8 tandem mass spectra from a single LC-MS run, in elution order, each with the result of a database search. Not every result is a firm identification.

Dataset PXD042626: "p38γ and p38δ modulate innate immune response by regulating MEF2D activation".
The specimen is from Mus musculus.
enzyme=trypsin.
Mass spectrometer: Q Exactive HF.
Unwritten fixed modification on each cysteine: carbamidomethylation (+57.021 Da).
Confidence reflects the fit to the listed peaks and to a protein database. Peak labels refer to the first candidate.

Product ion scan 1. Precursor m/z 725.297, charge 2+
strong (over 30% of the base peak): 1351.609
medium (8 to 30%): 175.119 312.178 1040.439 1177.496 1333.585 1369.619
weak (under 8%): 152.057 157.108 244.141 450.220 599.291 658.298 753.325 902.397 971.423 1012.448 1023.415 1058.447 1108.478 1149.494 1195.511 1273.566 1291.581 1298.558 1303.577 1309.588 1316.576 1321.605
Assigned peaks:
* 175.119 = y1+
* 312.178 = y2+
* 599.291 = y5+
* 902.397 = y8+
* 244.141 = b2+
* 157.108 = y1-H2O+
* 971.423 = y9-H3PO4+
* 1108.478 = y10-H3PO4+
* 1195.511 = y11-H3PO4+
* 450.220 = b4-H3PO4+
* 753.325 = b7-H3PO4+
* 1040.439 = b10-H3PO4+
* 1177.496 = b11-H3PO4+
Peptide: RSHS[+79.9663]SSEASEHR - fairly confident
Elemental formula: C52H85N22O25P; Intensity explained: 27%; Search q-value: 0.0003; Protein: AHNAK nucleoprotein 2 (Ahnak2, A0A7N9VR94); Neutral mass: 1448.579 Da

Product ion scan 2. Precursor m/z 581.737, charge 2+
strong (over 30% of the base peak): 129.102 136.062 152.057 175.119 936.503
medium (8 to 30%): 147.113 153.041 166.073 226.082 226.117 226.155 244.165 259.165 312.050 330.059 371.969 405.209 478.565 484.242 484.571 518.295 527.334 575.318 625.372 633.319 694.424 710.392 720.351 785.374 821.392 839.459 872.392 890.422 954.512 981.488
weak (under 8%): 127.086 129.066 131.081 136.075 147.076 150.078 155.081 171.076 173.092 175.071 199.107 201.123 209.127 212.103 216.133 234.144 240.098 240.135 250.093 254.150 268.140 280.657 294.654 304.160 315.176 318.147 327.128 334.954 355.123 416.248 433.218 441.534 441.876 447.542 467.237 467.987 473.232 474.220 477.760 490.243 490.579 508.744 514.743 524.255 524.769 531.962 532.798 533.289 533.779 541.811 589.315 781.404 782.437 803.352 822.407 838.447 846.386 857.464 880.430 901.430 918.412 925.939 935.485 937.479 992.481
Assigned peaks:
* 175.119 = y1+
* 304.160 = y2+
* 405.209 = y3+
* 518.295 = y4+
* 633.319 = y5+
* 720.351 = y6+
* 821.392 = y7+
* 175.071 = b2+
* 890.422 = y8-H3PO4+
* 147.076 = a2+
Peptide: SSS[+79.9663]TSDITER - fairly confident
Elemental formula: C41H72N13O24P; Intensity explained: 16%; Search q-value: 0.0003; Protein: Ral GTPase-activating protein subunit alpha-2 (Ralgapa2, A3KGS3); Neutral mass: 1161.459 Da

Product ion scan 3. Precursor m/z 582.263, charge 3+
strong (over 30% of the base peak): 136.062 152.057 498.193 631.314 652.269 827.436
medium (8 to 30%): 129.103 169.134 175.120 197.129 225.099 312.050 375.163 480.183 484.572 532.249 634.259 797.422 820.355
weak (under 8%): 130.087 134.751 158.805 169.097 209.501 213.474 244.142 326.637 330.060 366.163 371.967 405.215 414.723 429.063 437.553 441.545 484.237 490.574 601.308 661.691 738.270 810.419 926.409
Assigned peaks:
* 175.120 = y1+
* 225.099 = b2+
* 498.193 = b5+
* 652.269 = b7+
* 326.637 = b7++
* 375.163 = b8++
* 820.355 = b9+
* 244.142 = y2-H3PO4+
* 532.249 = y5-H3PO4+
* 631.314 = y6-H3PO4+
* 827.436 = y8-H3PO4+
* 480.183 = b5-H2O+
* 634.259 = b7-H2O+
* 366.163 = b8-H2O++
* 169.097 = int(PA)
* 169.134 = int(PV-CO)
* 197.129 = int(PV)
Peptide: HSASDPGPAPVVNSSS[+79.9663]R - tentative / HSASDPGPAPVVNS[+79.9663]SSR - doubtful / HSASDPGPAPVVNSS[+79.9663]SR - doubtful
The doubt is over which residue is modified.
Protein: Transport and Golgi organization protein 1 homolog (Mia3, Q8BI84); Neutral mass: 1743.767 Da

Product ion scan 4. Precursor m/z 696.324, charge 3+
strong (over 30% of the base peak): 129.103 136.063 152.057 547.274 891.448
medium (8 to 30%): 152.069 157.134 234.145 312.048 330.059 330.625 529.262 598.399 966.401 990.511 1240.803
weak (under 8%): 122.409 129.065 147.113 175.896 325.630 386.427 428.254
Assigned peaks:
* 147.113 = y1+
* 234.145 = y2+
* 547.274 = y5+
* 891.448 = y8+
* 990.511 = y9+
* 428.254 = b4+
* 966.401 = b8+
* 129.103 = y1-H2O+
* 529.262 = y5-H2O+
* 157.134 = a2+
Peptide: ALSRS[+79.9663]NEQMVSEKPSESK - tentative / ALS[+79.9663]RSNEQMVSEKPSESK - tentative
The doubt is over which residue is modified.
Protein: Calpastatin (Cast, P51125); Neutral mass: 2085.950 Da

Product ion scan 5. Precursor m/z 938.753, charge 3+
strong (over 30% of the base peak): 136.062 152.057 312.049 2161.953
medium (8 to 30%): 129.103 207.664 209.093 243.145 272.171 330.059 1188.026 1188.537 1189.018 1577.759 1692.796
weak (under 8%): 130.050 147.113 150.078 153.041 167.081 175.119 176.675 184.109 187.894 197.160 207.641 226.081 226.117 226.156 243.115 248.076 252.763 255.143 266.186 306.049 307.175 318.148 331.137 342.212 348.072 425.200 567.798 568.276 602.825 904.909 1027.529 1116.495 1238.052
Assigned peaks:
* 175.119 = y1+
* 272.171 = y2+
* 1027.529 = y9+
* 1577.759 = y14+
* 1692.796 = y15+
* 2161.953 = y19+
* 243.145 = b2+
* 342.212 = b3+
* 255.143 = y2-NH3+
* 568.276 = y5-H2O+
* 1188.026 = y22-H3PO4++
* 226.117 = b2-NH3+
* 1188.537 = y22-H3PO4++ iso1
Peptide: NKVSGS[+79.9663]PEQDDYSSGRQEALGQEPR - tentative / NKVS[+79.9663]GSPEQDDYSSGRQEALGQEPR - doubtful
The doubt is over which residue is modified.
Protein: RNA-binding protein 45 (Rbm45, Q8BHN5); Neutral mass: 2813.237 Da

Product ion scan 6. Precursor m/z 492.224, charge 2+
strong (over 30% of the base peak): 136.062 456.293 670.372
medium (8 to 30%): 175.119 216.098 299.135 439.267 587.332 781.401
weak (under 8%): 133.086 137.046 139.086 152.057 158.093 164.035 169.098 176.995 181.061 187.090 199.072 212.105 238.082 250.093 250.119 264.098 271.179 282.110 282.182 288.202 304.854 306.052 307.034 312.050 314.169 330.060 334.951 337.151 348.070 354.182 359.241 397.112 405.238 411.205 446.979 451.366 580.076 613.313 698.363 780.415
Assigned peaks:
* 175.119 = y1+
* 288.202 = y2+
* 359.241 = y3+
* 456.293 = y4+
* 587.332 = y5+
* 216.098 = b2+
* 397.112 = b3+
* 158.093 = y1-NH3+
* 271.179 = y2-NH3+
* 439.267 = y4-NH3+
* 670.372 = y6-H3PO4+
* 199.072 = b2-NH3+
* 299.135 = b3-H3PO4+
* 169.098 = int(PA)
* 282.182 = int(PAL)
Peptide: SQT[+79.9663]MPALR - confident
Elemental formula: C37H67N12O15PS; Intensity explained: 49%; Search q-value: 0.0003; Protein: Dedicator of cytokinesis protein 11 (Dock11, A2AF47); Neutral mass: 982.433 Da

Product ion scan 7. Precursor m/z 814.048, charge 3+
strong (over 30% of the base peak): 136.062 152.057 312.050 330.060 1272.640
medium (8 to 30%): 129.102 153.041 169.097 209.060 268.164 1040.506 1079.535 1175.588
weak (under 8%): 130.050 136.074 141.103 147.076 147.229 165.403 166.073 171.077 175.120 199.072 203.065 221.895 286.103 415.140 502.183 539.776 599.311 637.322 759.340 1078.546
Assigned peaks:
* 175.120 = y1+
* 1078.546 = y9+
* 539.776 = y9++
* 1175.588 = y10+
* 1272.640 = y11+
* 130.050 = b1+
* 199.072 = b2-H3PO4+
* 415.140 = b4-H3PO4+
* 502.183 = b5-H3PO4+
Peptide: [+42.0106]-SS[+79.9663]DTSPAVVTTPPPPSMPHKER - doubtful / [+42.0106]-SSDTSPAVVTT[+79.9663]PPPPSMPHKER - doubtful / [+42.0106]-SSDTS[+79.9663]PAVVTTPPPPSMPHKER - doubtful / [+42.0106]-S[+79.9663]SDTSPAVVTTPPPPSMPHKER - doubtful
The doubt is over which residue is modified.
Neutral mass: 2439.122 Da

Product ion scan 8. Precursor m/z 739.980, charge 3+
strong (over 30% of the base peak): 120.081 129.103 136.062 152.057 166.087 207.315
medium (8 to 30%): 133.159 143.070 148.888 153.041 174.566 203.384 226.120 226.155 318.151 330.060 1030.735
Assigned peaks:
* 318.151 = y6++
* 166.087 = b3++
* 129.103 = y1-H2O+
* 226.120 = b2-H2O+
Peptide: KDSGYYSLTAENSS[+79.9663]GSDTQK - doubtful / KDSGYYSLTAENS[+79.9663]SGSDTQK - doubtful / KDSGYYSLTAENSSGS[+79.9663]DTQK - doubtful / KDSGYYS[+79.9663]LTAENSSGSDTQK - doubtful
The doubt is over which residue is modified.
Neutral mass: 2216.918 Da